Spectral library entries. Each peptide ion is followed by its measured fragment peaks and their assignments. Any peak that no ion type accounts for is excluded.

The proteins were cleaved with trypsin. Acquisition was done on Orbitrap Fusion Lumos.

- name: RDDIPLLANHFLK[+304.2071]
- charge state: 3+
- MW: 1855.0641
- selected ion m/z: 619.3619
Peak|Product m/z|intensity|label
1|110.071|6475|H immonium
2|252.108|789|internal NH
3|272.134|502|b2
4|299.152|1057|b5++
5|305.214|2208|tag ion
6|387.161|2925|b3
7|412.239|644|b7++
8|424.769|1497|y4++
9|451.319|10000|y1
10|500.246|2468|b4
11|564.403|7749|y2
12|573.304|1337|b10++
13|613.684|855|precursor-NH3+++
14|646.837|627|b11++
15|682.389|1169|a6
16|710.381|4595|b6
17|711.468|3679|y3
18|795.468|1616|a7
19|823.466|2622|b7
20|866.504|856|a8
21|894.502|1970|b8
22|980.548|2322|a9
23|991.520|937|b9-NH3
24|1008.547|7471|b9
25|1128.569|739|b10-NH3
26|1145.596|626|b10
Posterior probability: 99%

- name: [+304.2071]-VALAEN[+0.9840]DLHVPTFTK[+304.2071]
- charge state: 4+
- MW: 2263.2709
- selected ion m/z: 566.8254
Peak|Product m/z|intensity|label
1|120.080|3519|F immonium
2|305.215|1395|tag ion
3|350.218|783|y3++
4|376.287|754|a1
5|404.282|3522|b1
6|451.319|9395|y1
7|475.319|10000|b2
8|481.203|1792|internal N[+0.9840]DLH
9|552.366|3654|y2
10|588.403|7436|b3
11|634.842|2628|b9++
12|659.441|2441|b4
13|879.523|2371|y5-H2O
14|897.536|5965|y5
15|1018.532|1203|b7
16|1131.623|2273|b8
Posterior probability: 95%

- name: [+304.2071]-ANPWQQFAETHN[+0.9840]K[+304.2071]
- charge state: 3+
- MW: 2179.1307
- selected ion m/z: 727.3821
Peak|Product m/z|intensity|label
1|239.114|438|internal TH
2|257.124|764|internal QQ
3|305.214|2665|tag ion
4|352.208|2453|y3++
5|376.253|1758|b1
6|402.731|780|y4++
7|412.198|904|internal PWQ
8|451.319|5688|y1
9|490.294|10000|b2
10|502.769|675|y6++
11|566.347|4521|y2
12|576.302|640|y7++
13|587.349|890|b3
14|631.825|574|y8-NH3++
15|703.405|2977|y3
16|745.431|1401|a4
17|773.427|3584|b4
18|804.455|2814|y4
19|845.925|484|y11++
20|901.486|2599|b5
21|915.489|844|y5-H2O
22|933.493|1269|y5
23|1004.526|2419|y6
24|1029.542|1261|b6
25|1151.605|1295|y7
26|1230.631|489|b8-NH3
27|1262.626|776|y8-NH3
28|1279.667|952|y8
Posterior probability: 99%